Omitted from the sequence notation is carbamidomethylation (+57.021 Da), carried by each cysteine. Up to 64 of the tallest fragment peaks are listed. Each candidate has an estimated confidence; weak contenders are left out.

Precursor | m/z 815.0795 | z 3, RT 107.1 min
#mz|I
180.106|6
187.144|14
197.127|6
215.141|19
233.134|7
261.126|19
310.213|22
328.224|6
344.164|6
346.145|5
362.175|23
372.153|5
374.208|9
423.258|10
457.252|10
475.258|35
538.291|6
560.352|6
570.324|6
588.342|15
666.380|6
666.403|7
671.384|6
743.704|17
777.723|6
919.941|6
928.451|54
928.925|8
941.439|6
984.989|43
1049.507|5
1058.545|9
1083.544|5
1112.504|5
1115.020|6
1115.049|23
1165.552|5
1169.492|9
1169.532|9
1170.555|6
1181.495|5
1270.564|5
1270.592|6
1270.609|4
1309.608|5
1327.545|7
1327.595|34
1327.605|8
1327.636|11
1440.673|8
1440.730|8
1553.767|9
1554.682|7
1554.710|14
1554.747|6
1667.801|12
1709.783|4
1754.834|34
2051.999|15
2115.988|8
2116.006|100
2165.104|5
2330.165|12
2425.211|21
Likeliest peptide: ITIM[+15.9949]ITSLNLGTGGNCDKDYIK - 0.99
Mods: oxidation on M4 | Calculated mass: 2442.2134 Da | Error: +1.3 ppm | Explained intensity: 76% | Bond coverage: 17 of 21 | Taxon: Fasciola hepatica | Precursor neutral mass: 2442.217 Da | Residues the ladder does not order: G14-N15, C16-D17, Y20-K22
Fragment assignments:
2116.006	y19
928.451	y17++
984.989	y18++
475.258	b4
1754.834	y16
1327.595	y12
362.175	internal-TIM[+15.9949]
1115.049	y20++
310.213	b3-H2O
261.126	internal-IM[+15.9949]
215.141	b2
743.704	y20+++
2051.999	y19-CH4SO
588.342	b5
187.144	a2
1554.710	y14
2330.165	y21
1667.801	y15
457.252	b4-H2O
423.258	y3
374.208	internal-IM[+15.9949]I
1169.532	y10
1440.673	y13
344.164	internal-TIM[+15.9949]-H2O
671.384	b6-H2O
328.224	b3
538.291	y4
197.127	b2-H2O
941.439	y7
919.941	y17-NH3++
570.324	b5-H2O
666.380	y5
1270.564	y11
1165.552	y21++
1112.504	y9
1049.507	y19-H2O++
1309.608	y12-H2O

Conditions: The material is from Fasciola hepatica. Extracellular vesicles from 5 h adult worm excretory-secretory culture, concentrated by gravity flow dialysis (1000 kDa) and 0.2 µm filtered; in-solution trypsin digestion, C18 stage tip, nanoLC-ESI-MS/MS on Orbitrap Fusion, Mascot/Scaffold search. Sample conditions: material: extracellular vesicles from excretory-secretory products; time: adult stage, 5 h culture; extract: gravity flow dialysis isolation. The digesting enzyme was trypsin.